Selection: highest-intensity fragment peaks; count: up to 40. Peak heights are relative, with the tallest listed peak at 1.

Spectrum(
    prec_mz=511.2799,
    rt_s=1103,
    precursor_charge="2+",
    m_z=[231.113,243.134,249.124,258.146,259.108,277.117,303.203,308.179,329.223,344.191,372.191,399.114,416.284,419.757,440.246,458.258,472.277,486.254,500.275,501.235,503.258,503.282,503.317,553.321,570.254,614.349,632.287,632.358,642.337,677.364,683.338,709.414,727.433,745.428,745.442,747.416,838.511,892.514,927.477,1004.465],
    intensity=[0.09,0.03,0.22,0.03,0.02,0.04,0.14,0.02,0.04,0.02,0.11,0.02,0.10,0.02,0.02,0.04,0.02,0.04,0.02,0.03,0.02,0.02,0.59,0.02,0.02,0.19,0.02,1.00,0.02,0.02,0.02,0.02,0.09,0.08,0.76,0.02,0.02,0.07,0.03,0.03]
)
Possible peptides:
1) EFLESLGVK [99%]
Monoisotopic mass: 1020.5492 Da | Explained intensity: 83% | Bond coverage: 6 of 8 | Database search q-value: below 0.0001 | Species: Akkermansia muciniphila | Precursor neutral mass: 1020.545 Da
Interpreted peaks: y6 632.358 | y7 745.442 | y5 503.317 | a2 249.124 | y6-H2O 614.349 | y3 303.203 | b3-H2O 372.191 | y4 416.284 | y7-H2O 727.433 | y8 892.514 | b2 277.117 | int(SLG) 258.146 | b4-H2O 501.235 | int(LE) 243.134 | b2-H2O 259.108

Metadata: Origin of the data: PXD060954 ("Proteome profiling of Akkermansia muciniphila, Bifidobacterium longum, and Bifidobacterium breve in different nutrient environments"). Sample origin: Akkermansia muciniphila ATCC BAA-835. Experimental condition: strain: ATCC BAA-835; treatment: monoculture; medium: BHI base medium; material: cell pellet; time: 24 h. Proteins were cut into peptides with trypsin. Acquisition instrument: timsTOF Pro.